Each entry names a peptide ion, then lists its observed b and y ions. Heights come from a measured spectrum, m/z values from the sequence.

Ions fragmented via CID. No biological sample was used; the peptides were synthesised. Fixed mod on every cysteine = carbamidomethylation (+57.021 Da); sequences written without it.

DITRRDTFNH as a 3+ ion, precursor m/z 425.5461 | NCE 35
156.077 16 y1
209.098 1 y3++
229.118 2 b2
259.622 1 y4++
270.120 2 y2
321.688 11 b5++
379.201 54 b6++
395.186 1 y6++
417.188 1 y3
429.725 1 b7++
473.236 1 y7++
486.267 1 b4
503.259 13 b8++
518.236 9 y4
523.760 2 y8++
560.281 100 b9++
580.302 1 y9++
633.263 1 y5
642.368 1 b5
757.395 1 b6
789.364 1 y6
858.443 1 b7
1005.511 1 b8

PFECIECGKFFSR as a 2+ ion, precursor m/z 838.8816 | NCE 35
245.128 5 b2
262.151 4 y2
371.206 1 y6++
374.171 22 b3
409.219 17 y3
451.221 1 y7++
515.742 1 y8++
534.202 21 b4
556.288 55 y4
561.241 1 b9++
572.284 3 y9++
647.286 10 b5
652.300 22 y10++
684.383 10 y5
708.310 32 b11++
716.821 35 y11++
741.404 38 y6
751.826 1 b12++
776.328 18 b6
790.355 44 y12++
901.435 66 y7
936.359 8 b7
993.380 3 b8
1030.477 100 y8
1121.475 19 b9
1143.562 37 y9
1268.544 11 b10
1303.592 41 y10
1415.612 10 b11
1432.635 20 y11
1502.644 5 b12
1579.703 2 y12

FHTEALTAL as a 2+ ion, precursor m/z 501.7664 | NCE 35
203.139 21 y2
258.116 1 b4++
285.135 2 b2
293.635 1 b5++
304.187 26 y3
350.177 1 b6++
386.182 1 b3
400.701 5 b7++
417.271 5 y4
436.219 100 b8++
488.308 2 y5
515.225 2 b4
586.262 6 b5
617.350 1 y6
699.346 54 b6
718.398 1 y7
800.394 47 b7
855.457 1 y8
871.431 58 b8

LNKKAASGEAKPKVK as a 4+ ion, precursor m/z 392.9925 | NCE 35
125.430 1 y3+++
147.113 2 y1
162.113 1 b4+++
187.642 1 y3++
200.479 11 y5+++
209.471 2 b6+++
228.134 14 b2
236.168 11 y4++
238.482 1 b7+++
242.666 7 b4++
246.181 3 y2
278.184 6 b5++
286.180 1 y8+++
300.216 2 y5++
300.503 2 b9+++
313.703 4 b6++
315.191 3 y9+++
324.182 1 b10+++
335.734 44 y6++
338.870 4 y10+++
356.229 8 b3
357.219 3 b7++
362.549 4 y11+++
366.880 14 b11+++
374.276 2 y3
385.730 1 b8++
399.231 5 b12+++
400.255 1 y7++
405.247 4 y12+++
428.766 8 y8++
441.930 59 b13+++
447.945 26 y13+++
450.251 68 b9++
471.329 56 y4
472.282 38 y9++
474.952 37 b14+++
484.324 11 b4
485.960 100 y14+++
507.801 12 y10++
543.319 19 y11++
549.817 13 b11++
555.361 2 b5
598.343 12 b12++
599.424 3 y5
607.367 13 y12++
626.398 3 b6
662.391 1 b13++
670.461 2 y6
671.414 2 y13++
713.430 1 b7
728.436 1 y14++
770.452 1 b8
799.504 1 y7
856.525 1 y8
899.495 1 b9
970.532 1 b10
1085.631 1 y11

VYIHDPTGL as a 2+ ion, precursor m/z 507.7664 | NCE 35
189.123 37 y2
257.145 1 b4++
263.139 26 b2
290.171 6 y3
320.158 1 y6++
376.223 3 b3
387.224 34 y4
413.708 9 b7++
442.219 32 b8++
458.232 9 y8++
502.251 4 y5
513.282 3 b4
628.309 38 b5
639.310 15 y6
725.362 6 b6
752.394 100 y7
826.409 91 b7
883.431 43 b8
915.457 13 y8

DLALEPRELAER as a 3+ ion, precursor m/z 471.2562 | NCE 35
175.119 1 y1
188.103 1 y3++
229.118 15 b2
244.645 1 y4++
300.155 8 b3
304.162 1 y2
375.199 1 y3
387.217 1 y6++
398.222 1 b7++
413.239 3 b4
435.743 12 y7++
462.743 1 b8++
488.283 1 y4
500.265 16 y8++
519.285 1 b9++
542.282 2 b5
554.803 1 b10++
556.807 23 y9++
592.325 100 y10++
617.325 1 y5
639.335 1 b6
648.867 1 y11++
773.426 1 y6
795.436 1 b7
924.479 1 b8

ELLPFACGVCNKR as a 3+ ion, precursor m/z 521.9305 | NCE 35
152.111 1 y2++
175.119 1 y1
209.132 1 y3++
243.134 2 b2
289.147 1 y4++
303.214 1 y2
356.218 2 b3
367.192 2 y6++
417.257 1 y3
447.208 3 y7++
453.271 1 b4
482.726 9 y8++
556.260 6 y9++
577.287 1 y4
604.787 100 y10++
661.329 11 y11++
671.376 1 b6
676.356 1 y5
695.336 1 b12++
717.871 1 y12++
733.377 1 y6
831.407 1 b7
888.428 1 b8
893.408 1 y7
964.445 1 y8
987.497 1 b9
1147.527 1 b10

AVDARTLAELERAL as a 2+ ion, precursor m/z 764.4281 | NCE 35
286.140 1 b3
357.177 1 b4
359.240 4 y3
364.208 1 b7++
401.227 1 y7++
457.769 1 y8++
464.248 1 b9++
488.283 1 y4
508.293 1 y9++
513.278 2 b5
520.790 4 b10++
585.312 1 b11++
586.343 2 y10++
601.367 8 y5
614.326 1 b6
621.862 100 y11++
663.362 7 b12++
679.375 3 y12++
698.881 2 b13++
727.410 2 b7
728.910 1 y13++
730.409 2 y6
798.447 2 b8
801.446 5 y7
914.531 3 y8
927.489 9 b9
1015.578 7 y9
1040.573 2 b10
1169.616 5 b11
1171.679 1 y10
1242.716 1 y11
1325.717 1 b12
1357.743 1 y12
1396.754 1 b13
1456.812 1 y13

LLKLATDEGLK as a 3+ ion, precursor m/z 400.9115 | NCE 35
147.113 2 y1
178.139 1 b3++
223.634 1 y4++
227.175 14 b2
234.681 1 b4++
260.197 1 y2
270.199 2 b5++
281.148 2 y5++
317.218 8 y3
320.723 3 b6++
331.671 8 y6++
355.270 1 b3
367.190 1 y7++
378.237 6 b7++
423.732 1 y8++
442.758 2 b8++
446.261 9 y4
468.354 1 b4
471.269 1 b9++
487.779 100 y9++
527.811 2 b10++
539.392 5 b5
544.322 39 y10++
561.288 12 y5
640.439 2 b6
662.336 5 y6
733.373 2 y7
755.466 1 b7
846.457 4 y8
941.530 1 b9

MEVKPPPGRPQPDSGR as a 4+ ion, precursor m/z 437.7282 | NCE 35
160.090 1 y3++
175.119 1 y1
232.140 1 y2
261.090 10 b2
266.130 2 y5++
293.157 2 b5++
319.172 4 y3
330.159 1 y6++
341.683 10 b6++
356.184 1 y10+++
360.159 2 b3
378.685 1 y7++
388.535 3 y11+++
390.210 1 b7++
406.553 3 b11+++
418.720 2 b8++
420.886 53 y12+++
456.736 1 y8++
463.585 8 y13+++
477.247 2 b13+++
485.247 6 y9++
488.254 1 b4
496.607 43 y14+++
496.771 43 b9++
506.257 1 b14+++
525.265 1 b15+++
531.252 1 y5
533.773 100 y10++
539.622 90 y15+++
545.297 1 b10++
582.299 7 y11++
585.307 3 b5
609.327 3 b11++
630.826 27 y12++
659.311 1 y6
682.359 1 b6
694.873 1 y13++
715.366 1 b13++
744.408 1 y14++
756.363 1 y7
758.882 1 b14++
779.412 1 b7
836.433 1 b8
912.465 1 y8

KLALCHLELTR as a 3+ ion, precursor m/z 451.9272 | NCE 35
157.115 1 b3++
175.119 3 y1
195.129 1 y3++
242.186 2 b2
259.650 1 y4++
276.167 3 y2
293.673 1 b5++
313.223 1 b3
316.192 4 y5++
362.202 8 b6++
384.722 6 y6++
389.251 14 y3
426.307 2 b4
464.737 11 y7++
483.266 6 b8++
518.293 36 y4
521.279 11 y8++
539.807 6 b9++
556.798 74 y9++
586.338 3 b5
590.331 1 b10++
613.340 100 y10++
631.377 21 y5
723.397 9 b6
768.436 7 y6
836.481 1 b7
928.467 4 y7
965.524 1 b8
1041.551 1 y8
1078.608 1 b9
1112.588 1 y9

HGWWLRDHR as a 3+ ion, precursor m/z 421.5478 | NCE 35
175.119 15 y1
191.087 1 b3++
195.088 4 b2
214.106 1 y3++
284.127 2 b4++
292.157 1 y4++
312.178 47 y2
348.699 2 y5++
381.167 5 b3
427.205 1 y3
476.233 100 b7++
534.778 4 y7++
544.762 9 b8++
563.289 18 y8++
567.246 2 b4
583.306 1 y4
680.330 1 b5
696.390 2 y5
951.458 1 b7

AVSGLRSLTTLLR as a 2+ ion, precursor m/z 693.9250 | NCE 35
258.145 5 b3
288.203 7 y2
315.166 2 b4
336.195 2 b7++
392.737 1 b8++
401.287 11 y3
402.253 3 y7++
428.250 5 b5
443.261 1 b9++
480.303 6 y8++
493.785 2 b10++
502.335 18 y4
536.846 7 y9++
550.327 7 b11++
565.356 13 y10++
584.352 21 b6
603.382 36 y5
606.869 3 b12++
608.872 20 y11++
658.406 9 y12++
716.466 28 y6
784.468 14 b8
803.499 100 y7
885.515 16 b9
959.600 4 y8
986.563 33 b10
1072.684 7 y9
1099.647 58 b11
1129.705 1 y10
1212.731 70 b12
1216.737 1 y11
1315.806 1 y12

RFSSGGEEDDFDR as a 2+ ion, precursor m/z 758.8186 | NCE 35
290.146 2 y2
304.177 3 b2
361.167 1 b7++
391.209 1 b3
425.688 1 b8++
437.214 71 y3
463.180 1 y7++
478.241 2 b4
483.202 1 b9++
520.202 1 y9++
535.262 7 b5
540.715 1 b10++
552.241 65 y4
592.284 4 b6
607.234 1 y11++
614.249 1 b11++
667.268 15 y5
671.763 1 b12++
680.768 1 y12++
721.326 21 b7
796.311 13 y6
850.369 19 b8
925.353 2 y7
965.396 83 b9
982.375 5 y8
1039.396 6 y9
1080.423 100 b10
1126.428 4 y10
1213.460 8 y11
1227.491 6 b11
1342.518 50 b12
1360.529 13 y12